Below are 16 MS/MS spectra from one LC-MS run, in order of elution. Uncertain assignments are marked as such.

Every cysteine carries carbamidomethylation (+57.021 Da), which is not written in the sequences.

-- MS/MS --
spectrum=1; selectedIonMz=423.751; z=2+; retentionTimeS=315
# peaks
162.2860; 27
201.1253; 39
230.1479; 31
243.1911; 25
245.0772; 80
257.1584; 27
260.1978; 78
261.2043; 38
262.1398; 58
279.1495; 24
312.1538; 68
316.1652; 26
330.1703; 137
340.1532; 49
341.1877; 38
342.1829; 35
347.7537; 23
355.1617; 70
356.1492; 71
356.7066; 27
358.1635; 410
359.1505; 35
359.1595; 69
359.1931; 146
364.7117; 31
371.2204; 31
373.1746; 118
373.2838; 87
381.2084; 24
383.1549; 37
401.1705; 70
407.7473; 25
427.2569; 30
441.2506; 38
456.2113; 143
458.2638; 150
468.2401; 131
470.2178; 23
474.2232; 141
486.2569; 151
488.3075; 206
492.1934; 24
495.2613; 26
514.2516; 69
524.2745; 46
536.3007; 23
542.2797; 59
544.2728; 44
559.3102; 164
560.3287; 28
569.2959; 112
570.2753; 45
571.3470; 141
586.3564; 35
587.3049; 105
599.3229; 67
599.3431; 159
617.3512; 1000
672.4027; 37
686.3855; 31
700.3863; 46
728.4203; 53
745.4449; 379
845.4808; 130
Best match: TKEDIIK [85%]
Bonds covered: 6 of 6 | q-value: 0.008
Fragment matches: 230.1479 (b2) | 245.0772 (int(ED)) | 260.1978 (y2) | 340.1532 (int(EDI-H2O)) | 341.1877 (b3-H2O) | 342.1829 (b6-NH3 2+) | 355.1617 (int(KED-H2O)) | 358.1635 (int(EDI)) | 359.1931 (b3) | 364.7117 (y6-NH3 2+) | 373.1746 (int(KED)) | 373.2838 (y3) | 456.2113 (b4-H2O) | 474.2232 (b4) | 486.2569 (int(KEDI)) | 488.3075 (y4) | 559.3102 (a5) | 569.2959 (b5-H2O) | 570.2753 (b5-NH3) | 587.3049 (b5) | 599.3431 (y5-H2O) | 617.3512 (y5) | 700.3863 (b6) | 728.4203 (y6-NH3) | 745.4449 (y6)

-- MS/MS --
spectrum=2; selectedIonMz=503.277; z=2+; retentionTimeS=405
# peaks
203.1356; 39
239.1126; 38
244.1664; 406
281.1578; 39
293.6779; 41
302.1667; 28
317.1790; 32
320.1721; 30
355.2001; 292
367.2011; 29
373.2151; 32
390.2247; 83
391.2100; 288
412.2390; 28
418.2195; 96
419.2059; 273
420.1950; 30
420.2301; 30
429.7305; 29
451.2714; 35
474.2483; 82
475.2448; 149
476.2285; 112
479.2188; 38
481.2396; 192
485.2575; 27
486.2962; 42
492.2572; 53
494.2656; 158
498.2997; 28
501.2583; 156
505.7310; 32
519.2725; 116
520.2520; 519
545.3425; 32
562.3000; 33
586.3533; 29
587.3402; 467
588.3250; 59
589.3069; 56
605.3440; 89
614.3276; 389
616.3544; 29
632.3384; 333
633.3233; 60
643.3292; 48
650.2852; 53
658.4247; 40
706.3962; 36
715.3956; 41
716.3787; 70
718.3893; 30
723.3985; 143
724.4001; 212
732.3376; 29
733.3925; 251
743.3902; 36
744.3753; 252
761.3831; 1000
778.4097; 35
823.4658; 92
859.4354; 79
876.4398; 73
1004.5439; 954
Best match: none found

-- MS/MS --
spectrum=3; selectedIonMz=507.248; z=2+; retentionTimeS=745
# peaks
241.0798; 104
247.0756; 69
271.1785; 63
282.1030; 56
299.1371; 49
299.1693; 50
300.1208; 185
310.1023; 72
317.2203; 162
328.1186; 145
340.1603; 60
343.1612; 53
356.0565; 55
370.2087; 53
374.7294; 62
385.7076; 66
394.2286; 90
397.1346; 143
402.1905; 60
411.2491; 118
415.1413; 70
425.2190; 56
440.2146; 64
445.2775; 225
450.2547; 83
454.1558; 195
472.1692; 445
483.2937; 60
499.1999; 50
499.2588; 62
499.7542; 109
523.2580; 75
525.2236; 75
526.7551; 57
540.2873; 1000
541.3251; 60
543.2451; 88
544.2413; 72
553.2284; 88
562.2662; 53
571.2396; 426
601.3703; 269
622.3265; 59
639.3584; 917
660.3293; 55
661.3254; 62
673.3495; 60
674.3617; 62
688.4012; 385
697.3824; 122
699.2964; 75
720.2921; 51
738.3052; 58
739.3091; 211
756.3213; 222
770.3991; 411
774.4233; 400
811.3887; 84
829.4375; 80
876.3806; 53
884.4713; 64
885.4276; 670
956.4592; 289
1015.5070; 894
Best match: GADMVEHVR [95%]
Bonds covered: 6 of 8 | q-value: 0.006
Fragment matches: 385.7076 (y6 2+) | 411.2491 (y3) | 523.2580 (y4-NH3) | 540.2873 (y4) | 622.3265 (y5-NH3) | 639.3584 (y5) | 770.3991 (y6) | 885.4276 (y7) | 956.4592 (y8)

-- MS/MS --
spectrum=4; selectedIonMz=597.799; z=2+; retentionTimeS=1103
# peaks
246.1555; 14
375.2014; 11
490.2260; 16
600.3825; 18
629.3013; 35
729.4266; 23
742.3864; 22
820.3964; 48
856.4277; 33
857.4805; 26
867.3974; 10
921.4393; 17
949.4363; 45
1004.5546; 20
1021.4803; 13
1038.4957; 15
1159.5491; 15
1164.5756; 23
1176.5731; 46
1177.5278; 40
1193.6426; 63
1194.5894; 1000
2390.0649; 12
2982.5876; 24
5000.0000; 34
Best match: YKQERDEAR [85%]
Bonds covered: 3 of 8 | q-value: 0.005 | From protein: Poly [ADP-ribose] polymerase (XAT740_LOCUS55696, A0A816EWR6)
Fragment matches: 246.1555 (y2) | 375.2014 (y3) | 490.2260 (y4) | 629.3013 (y5-NH3) | 820.3964 (b6) | 921.4393 (a7) | 949.4363 (b7) | 1194.5894 (parent)

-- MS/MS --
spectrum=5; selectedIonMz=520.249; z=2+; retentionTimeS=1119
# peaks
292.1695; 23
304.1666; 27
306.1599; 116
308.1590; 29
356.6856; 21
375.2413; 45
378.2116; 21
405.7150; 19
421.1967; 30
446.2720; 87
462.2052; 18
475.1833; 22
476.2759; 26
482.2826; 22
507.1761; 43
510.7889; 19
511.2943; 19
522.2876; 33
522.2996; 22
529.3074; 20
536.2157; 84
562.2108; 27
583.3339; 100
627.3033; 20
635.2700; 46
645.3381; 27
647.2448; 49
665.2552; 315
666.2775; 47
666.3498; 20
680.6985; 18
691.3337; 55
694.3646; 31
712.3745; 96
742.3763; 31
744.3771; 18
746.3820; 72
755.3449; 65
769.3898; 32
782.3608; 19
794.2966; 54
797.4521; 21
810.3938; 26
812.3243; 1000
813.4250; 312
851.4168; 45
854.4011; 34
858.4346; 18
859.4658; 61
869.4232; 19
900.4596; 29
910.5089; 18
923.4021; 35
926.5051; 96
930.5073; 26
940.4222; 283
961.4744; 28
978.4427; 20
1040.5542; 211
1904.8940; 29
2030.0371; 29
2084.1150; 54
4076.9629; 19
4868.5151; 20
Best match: VKFEDDMR [95%]
Bonds covered: 5 of 7 | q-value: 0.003
Fragment matches: 306.1599 (y2) | 375.2413 (b3) | 462.2052 (y7-NH3 2+) | 507.1761 (int(FEDD)) | 536.2157 (y4) | 647.2448 (y5-H2O) | 665.2552 (y5) | 812.3243 (y6) | 923.4021 (y7-NH3) | 940.4222 (y7)
Probably co-isolated: LITEHASLR, charge 2, m/z 520.30; its peaks: 446.2720 (y4) | 583.3339 (y5) | 712.3745 (y6) | 813.4250 (y7) | 926.5051 (y8)

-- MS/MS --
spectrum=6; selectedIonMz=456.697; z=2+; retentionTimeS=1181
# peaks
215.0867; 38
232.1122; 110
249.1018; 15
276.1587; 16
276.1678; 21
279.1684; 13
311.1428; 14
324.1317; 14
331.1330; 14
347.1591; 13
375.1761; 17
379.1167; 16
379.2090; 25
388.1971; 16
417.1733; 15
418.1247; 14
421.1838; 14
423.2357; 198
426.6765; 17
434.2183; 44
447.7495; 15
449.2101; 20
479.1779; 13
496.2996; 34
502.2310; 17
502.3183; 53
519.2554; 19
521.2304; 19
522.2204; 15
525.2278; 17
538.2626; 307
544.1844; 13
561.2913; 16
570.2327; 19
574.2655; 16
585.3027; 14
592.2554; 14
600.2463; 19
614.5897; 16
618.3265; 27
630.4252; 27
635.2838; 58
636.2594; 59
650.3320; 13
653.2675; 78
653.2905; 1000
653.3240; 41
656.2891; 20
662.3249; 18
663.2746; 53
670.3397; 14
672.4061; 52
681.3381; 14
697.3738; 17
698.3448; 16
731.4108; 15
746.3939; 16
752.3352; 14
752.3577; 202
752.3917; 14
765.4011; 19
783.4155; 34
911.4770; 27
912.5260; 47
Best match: CVDDFTR [95%]
Bonds covered: 5 of 6 | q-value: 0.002
Fragment matches: 232.1122 (a2) | 276.1678 (y2) | 423.2357 (y3) | 479.1779 (int(DDFT)) | 538.2626 (y4) | 635.2838 (y5-H2O) | 636.2594 (y5-NH3) | 653.2905 (y5) | 752.3577 (y6)

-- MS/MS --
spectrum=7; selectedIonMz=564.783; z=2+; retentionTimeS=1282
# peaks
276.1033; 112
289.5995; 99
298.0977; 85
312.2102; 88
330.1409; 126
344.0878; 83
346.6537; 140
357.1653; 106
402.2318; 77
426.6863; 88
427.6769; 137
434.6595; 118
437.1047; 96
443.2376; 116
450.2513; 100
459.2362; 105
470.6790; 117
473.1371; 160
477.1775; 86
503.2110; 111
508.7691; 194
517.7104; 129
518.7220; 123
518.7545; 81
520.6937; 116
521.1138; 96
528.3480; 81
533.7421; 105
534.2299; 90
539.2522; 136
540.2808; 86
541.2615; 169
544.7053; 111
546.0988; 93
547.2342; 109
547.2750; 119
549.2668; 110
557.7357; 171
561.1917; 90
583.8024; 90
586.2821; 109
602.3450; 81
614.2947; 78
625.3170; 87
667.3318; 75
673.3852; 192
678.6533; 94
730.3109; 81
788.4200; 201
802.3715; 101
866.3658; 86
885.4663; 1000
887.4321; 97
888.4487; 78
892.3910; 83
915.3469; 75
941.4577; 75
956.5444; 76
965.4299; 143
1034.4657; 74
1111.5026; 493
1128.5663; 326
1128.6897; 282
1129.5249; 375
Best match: DQPDASLGPTK [85%]
Bonds covered: 5 of 10 | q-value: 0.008 | From protein: 2-oxoisovalerate dehydrogenase subunit beta, mitochondrial (XAT740_LOCUS28913, A0A815DSF2)
Fragment matches: 402.2318 (y4) | 443.2376 (y9 2+) | 541.2615 (int(PDASLG)) | 602.3450 (y6) | 673.3852 (y7) | 788.4200 (y8) | 885.4663 (y9) | 965.4299 (b10-NH3)

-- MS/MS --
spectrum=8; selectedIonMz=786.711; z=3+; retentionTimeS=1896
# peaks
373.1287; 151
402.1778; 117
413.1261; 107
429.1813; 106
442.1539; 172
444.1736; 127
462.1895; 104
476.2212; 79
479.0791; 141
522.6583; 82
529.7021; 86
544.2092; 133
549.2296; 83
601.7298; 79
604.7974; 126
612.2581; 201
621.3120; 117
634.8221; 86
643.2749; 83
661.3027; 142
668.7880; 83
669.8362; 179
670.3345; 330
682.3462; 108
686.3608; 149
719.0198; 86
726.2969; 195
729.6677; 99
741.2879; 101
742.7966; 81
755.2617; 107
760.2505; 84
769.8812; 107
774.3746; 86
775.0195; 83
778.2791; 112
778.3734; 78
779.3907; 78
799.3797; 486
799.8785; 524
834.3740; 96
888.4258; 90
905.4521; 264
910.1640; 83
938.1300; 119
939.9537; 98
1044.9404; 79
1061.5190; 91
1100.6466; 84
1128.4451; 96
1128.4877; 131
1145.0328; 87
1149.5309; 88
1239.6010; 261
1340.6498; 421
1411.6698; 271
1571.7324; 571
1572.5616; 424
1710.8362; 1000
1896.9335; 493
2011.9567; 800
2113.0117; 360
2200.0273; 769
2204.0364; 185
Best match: ASSTDSVLWATHQSNSSSSHLR [99%]
Bonds covered: 11 of 21 | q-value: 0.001 | From protein: BTB domain-containing protein (EDS130_LOCUS12094, A0A814QBS0)
Fragment matches: 444.1736 (b5-H2O) | 462.1895 (b5) | 686.3608 (y6) | 799.3797 (y14 2+) | 799.8785 (y14 2+ iso1) | 905.4521 (y16 2+) | 939.9537 (y17-H2O 2+) | 1239.6010 (y11) | 1340.6498 (y12) | 1411.6698 (y13) | 1710.8362 (y15) | 1896.9335 (y17) | 2011.9567 (y18) | 2113.0117 (y19) | 2200.0273 (y20)

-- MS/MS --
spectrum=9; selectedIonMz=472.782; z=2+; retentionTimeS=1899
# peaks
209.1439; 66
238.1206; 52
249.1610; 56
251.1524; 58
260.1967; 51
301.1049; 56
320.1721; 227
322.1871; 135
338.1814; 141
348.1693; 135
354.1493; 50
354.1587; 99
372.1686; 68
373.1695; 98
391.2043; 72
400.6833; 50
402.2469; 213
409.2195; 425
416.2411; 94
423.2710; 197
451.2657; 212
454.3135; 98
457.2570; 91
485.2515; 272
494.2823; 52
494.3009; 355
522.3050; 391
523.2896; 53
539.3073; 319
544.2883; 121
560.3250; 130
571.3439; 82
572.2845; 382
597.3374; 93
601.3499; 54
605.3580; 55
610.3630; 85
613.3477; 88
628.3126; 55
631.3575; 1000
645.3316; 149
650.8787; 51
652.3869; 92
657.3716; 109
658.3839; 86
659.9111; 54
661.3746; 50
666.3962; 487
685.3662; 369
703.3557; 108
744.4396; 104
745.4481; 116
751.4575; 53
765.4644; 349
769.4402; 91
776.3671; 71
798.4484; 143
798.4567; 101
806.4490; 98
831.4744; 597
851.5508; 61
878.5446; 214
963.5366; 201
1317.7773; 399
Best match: LSLHAYLK [98%]
Bonds covered: 7 of 7 | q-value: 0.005
Fragment matches: 260.1967 (y2) | 320.1721 (int(SLH-H2O)) | 322.1871 (int(LHA)) | 338.1814 (int(SLH)) | 372.1686 (int(HAY)) | 409.2195 (int(SLHA)) | 416.2411 (y7 2+) | 423.2710 (a4) | 451.2657 (b4) | 485.2515 (int(LHAY)) | 494.3009 (y4) | 522.3050 (b5) | 631.3575 (y5) | 657.3716 (a6) | 685.3662 (b6) | 744.4396 (y6) | 798.4484 (b7) | 831.4744 (y7)

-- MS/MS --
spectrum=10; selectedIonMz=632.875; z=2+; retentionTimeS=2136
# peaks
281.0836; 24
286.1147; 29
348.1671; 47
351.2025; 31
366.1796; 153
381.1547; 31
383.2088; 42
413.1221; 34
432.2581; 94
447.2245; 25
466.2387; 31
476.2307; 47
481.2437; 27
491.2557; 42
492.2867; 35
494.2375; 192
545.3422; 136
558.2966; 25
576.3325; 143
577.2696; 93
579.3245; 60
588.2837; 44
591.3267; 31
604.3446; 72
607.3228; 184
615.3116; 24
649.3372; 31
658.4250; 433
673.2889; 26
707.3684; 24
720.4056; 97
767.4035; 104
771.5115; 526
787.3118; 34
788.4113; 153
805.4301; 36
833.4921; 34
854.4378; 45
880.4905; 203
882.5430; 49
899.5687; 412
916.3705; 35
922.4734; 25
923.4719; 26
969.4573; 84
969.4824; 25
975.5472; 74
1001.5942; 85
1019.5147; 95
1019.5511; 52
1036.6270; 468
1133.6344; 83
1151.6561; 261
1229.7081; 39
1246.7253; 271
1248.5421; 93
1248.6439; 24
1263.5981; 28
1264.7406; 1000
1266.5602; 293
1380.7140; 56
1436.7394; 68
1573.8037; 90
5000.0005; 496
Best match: IDHQLIVGTIR [60%] or IDHQLVIGTIR [15%]
The order of two neighbouring residues is in doubt.
Fragment matches (best match): 348.1671 (b3-H2O) | 366.1796 (b3) | 381.1547 (int(DHQ)) | 466.2387 (a4) | 476.2307 (b4-H2O) | 494.2375 (b4) | 545.3422 (y5) | 576.3325 (y10 2+) | 579.3245 (a5) | 607.3228 (b5) | 658.4250 (y6) | 720.4056 (b6) | 771.5115 (y7) | 882.5430 (y8-NH3) | 899.5687 (y8) | 1036.6270 (y9) | 1151.6561 (y10) | 1264.7406 (parent)
Probably co-isolated: GNNVLYISTQR, charge 2, m/z 632.84; its peaks: 286.1147 (b3) | 491.2557 (y4) | 604.3446 (y5) | 767.4035 (y6) | 880.4905 (y7)

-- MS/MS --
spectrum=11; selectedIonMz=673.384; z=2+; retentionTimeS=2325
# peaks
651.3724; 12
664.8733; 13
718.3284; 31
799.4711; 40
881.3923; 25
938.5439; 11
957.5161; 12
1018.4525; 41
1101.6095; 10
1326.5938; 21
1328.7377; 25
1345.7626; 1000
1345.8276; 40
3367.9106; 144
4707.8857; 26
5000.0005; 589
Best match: NLYRPALETLR [60%]
Fragment matches: 664.8733 (parent-NH3 2+) | 799.4711 (y7) | 938.5439 (y8-NH3) | 957.5161 (b8) | 1101.6095 (y9-NH3) | 1345.7626 (parent)

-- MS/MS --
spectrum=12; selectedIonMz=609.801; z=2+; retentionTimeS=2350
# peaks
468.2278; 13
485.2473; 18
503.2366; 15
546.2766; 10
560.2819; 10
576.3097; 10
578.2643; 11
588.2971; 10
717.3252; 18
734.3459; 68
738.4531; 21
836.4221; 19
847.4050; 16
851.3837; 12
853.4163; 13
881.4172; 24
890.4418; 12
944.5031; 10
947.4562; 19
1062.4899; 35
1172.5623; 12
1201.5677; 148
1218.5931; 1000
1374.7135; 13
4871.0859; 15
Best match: RDGYLEFYR [90%]
Bonds covered: 5 of 8 | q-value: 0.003
Fragment matches: 468.2278 (y3-NH3) | 485.2473 (y3) | 717.3252 (b6-NH3) | 734.3459 (b6) | 853.4163 (a7) | 881.4172 (b7) | 890.4418 (y6) | 947.4562 (y7) | 1062.4899 (y8) | 1218.5931 (parent)

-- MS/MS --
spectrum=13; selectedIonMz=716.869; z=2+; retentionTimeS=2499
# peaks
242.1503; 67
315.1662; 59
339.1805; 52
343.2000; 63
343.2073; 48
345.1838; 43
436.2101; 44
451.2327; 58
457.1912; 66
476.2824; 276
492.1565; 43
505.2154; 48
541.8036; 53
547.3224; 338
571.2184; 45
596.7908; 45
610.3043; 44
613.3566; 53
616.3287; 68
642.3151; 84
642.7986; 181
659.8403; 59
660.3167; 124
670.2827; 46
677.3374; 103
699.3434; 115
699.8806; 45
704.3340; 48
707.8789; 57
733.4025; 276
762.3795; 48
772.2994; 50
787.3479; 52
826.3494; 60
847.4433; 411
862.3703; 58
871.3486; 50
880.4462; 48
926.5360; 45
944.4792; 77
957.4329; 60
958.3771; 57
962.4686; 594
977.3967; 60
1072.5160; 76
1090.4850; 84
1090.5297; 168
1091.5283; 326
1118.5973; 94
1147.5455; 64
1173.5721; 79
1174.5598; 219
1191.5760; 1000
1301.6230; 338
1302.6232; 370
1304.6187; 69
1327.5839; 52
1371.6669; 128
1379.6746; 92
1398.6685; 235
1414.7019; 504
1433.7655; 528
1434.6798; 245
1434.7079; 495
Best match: IQTQDNWASTLR [99%]
Bonds covered: 8 of 11 | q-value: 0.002
Fragment matches: 242.1503 (b2) | 343.2000 (b3) | 476.2824 (y4) | 547.3224 (y5) | 660.3167 (y11 2+) | 733.4025 (y6) | 847.4433 (y7) | 957.4329 (b8) | 962.4686 (y8) | 1072.5160 (y9-H2O) | 1090.5297 (y9) | 1173.5721 (y10-H2O) | 1174.5598 (y10-NH3) | 1191.5760 (y10) | 1301.6230 (y11-H2O) | 1302.6232 (y11-NH3)

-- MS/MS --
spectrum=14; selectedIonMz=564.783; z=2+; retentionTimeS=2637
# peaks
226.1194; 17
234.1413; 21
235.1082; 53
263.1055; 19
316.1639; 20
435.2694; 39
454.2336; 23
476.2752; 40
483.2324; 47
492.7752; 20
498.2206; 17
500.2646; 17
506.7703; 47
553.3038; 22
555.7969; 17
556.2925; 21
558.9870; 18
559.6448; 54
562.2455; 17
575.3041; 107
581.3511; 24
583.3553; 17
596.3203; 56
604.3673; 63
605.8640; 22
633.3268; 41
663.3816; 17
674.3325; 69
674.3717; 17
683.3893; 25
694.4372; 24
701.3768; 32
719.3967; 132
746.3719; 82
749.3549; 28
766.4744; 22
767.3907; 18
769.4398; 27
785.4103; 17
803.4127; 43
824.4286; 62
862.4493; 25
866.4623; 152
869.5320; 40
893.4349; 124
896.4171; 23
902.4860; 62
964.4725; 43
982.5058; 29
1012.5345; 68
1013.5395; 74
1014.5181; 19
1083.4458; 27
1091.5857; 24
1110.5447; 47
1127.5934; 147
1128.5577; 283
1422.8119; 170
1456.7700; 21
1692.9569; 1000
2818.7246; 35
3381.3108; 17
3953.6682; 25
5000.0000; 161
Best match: DFFDKIESK [95%]
Bonds covered: 6 of 8 | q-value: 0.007
Fragment matches: 234.1413 (y2) | 235.1082 (a2) | 263.1055 (b2) | 476.2752 (y4) | 604.3673 (y5) | 701.3768 (y6-H2O) | 719.3967 (y6) | 749.3549 (b6-NH3) | 866.4623 (y7) | 1013.5395 (y8) | 1128.5577 (parent)

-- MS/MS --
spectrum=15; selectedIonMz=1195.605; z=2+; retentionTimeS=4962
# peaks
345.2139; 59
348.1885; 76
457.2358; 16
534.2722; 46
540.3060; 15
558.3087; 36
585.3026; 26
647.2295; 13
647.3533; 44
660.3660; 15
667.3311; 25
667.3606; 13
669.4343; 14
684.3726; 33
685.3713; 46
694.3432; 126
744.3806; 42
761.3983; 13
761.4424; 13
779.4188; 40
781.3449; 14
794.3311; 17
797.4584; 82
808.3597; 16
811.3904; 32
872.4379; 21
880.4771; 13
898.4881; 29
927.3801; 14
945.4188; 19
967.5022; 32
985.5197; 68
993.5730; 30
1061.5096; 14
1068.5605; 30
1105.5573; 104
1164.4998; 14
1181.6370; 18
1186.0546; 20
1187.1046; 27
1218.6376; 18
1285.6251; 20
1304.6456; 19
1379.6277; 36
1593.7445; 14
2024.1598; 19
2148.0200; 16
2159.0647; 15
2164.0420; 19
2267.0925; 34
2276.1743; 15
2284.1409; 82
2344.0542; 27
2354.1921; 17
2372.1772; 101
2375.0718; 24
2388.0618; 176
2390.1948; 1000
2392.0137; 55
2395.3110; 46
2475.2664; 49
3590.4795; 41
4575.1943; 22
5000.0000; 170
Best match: YFLNDQYIDIPNSIPYSEAK [70%]
Fragment matches: 667.3311 (y12 2+) | 694.3432 (y6) | 781.3449 (b6) | 927.3801 (b7-NH3) | 1105.5573 (y10) | 1218.6376 (y11) | 1285.6251 (b10)

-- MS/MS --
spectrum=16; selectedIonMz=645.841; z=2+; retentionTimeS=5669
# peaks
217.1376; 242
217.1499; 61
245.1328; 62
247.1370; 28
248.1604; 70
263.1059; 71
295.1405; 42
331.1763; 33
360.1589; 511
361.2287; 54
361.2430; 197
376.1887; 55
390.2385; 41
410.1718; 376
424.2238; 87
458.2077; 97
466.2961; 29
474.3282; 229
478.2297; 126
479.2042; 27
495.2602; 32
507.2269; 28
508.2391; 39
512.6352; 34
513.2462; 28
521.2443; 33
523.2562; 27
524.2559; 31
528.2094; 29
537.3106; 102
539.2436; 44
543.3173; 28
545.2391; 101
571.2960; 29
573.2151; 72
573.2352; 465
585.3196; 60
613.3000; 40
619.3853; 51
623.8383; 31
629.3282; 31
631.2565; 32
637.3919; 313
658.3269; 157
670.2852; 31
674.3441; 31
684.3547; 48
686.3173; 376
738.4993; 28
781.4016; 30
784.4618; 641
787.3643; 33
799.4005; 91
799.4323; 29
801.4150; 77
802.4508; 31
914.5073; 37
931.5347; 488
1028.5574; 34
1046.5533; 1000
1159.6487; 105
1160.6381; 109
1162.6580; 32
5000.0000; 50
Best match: MLDFFYILTK [99%]
Bonds covered: 8 of 9 | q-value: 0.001
Fragment matches: 217.1376 (a2) | 245.1328 (b2) | 248.1604 (y2) | 360.1589 (b3) | 361.2430 (y3) | 376.1887 (int(LDF)) | 390.2385 (int(YIL)) | 410.1718 (int(DFF)) | 424.2238 (int(FYI)) | 458.2077 (int(FFY)) | 474.3282 (y4) | 507.2269 (b4) | 523.2562 (int(LDFF)) | 537.3106 (int(FYIL)) | 573.2352 (int(DFFY)) | 619.3853 (y5-H2O) | 637.3919 (y5) | 784.4618 (y6) | 914.5073 (y7-NH3) | 931.5347 (y7) | 1028.5574 (y8-H2O) | 1046.5533 (y8) | 1159.6487 (y9)

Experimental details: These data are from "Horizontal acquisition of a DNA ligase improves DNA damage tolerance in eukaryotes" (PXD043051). Organism: Adineta vaga. Sample conditions: material: whole animal soluble protein extract. Digest: trypsin. The spectra were recorded on timsTOF Pro.